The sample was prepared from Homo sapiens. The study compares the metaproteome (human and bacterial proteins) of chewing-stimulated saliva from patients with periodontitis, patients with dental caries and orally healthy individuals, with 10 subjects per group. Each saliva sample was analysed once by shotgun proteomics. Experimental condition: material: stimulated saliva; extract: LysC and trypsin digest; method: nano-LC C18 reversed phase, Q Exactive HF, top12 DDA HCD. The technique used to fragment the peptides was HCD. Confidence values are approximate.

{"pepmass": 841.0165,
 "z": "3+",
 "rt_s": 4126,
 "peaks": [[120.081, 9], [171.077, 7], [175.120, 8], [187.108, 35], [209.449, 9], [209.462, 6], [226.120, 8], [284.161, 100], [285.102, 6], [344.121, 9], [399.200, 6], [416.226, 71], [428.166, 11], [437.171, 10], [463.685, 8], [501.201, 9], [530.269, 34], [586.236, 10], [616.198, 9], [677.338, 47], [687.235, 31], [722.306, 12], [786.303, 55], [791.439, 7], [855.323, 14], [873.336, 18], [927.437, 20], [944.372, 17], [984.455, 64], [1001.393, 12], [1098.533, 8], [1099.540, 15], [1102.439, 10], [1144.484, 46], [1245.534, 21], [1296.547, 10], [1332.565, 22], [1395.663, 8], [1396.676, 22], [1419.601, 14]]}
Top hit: HM(+15.99)C(+57.02)GNAVSAGTSSTC(+57.02)GSYFNPGSR
Conf.: 0.99
Close rivals: n/a
PTMs: oxidation on M2, carbamidomethylation on C3 and carbamidomethylation on C15; Formula: C100H153N33O38S3; Mass error: +2.4 ppm; Share of listed intensity explained: 76%; Bond coverage: 17 of 23; Residues whose order the peaks leave open: H1-M2, C3-N5, S17-Y18, P21-S23
Fragment ions:
120.081: Imm-F
175.120: y1+
187.108: int. VS
285.102: b2+
344.121: b6++
399.200: y4-NH3+
416.226: y4+
428.166: b8-H2O++
437.171: b8++
463.685: b9-H2O++
501.201: b10++
530.269: y5+
586.236: b12-H2O++
616.198: b5+
677.338: y6+
687.235: b6+
722.306: b7-CH4SO+
786.303: b7+
855.323: b8-H2O+
873.336: b8+
927.437: y8+
944.372: b9+
984.455: y9+
1001.393: b10+
1102.439: b11+
1144.484: y10+
1245.534: y11+
1332.565: y12+
1419.601: y13+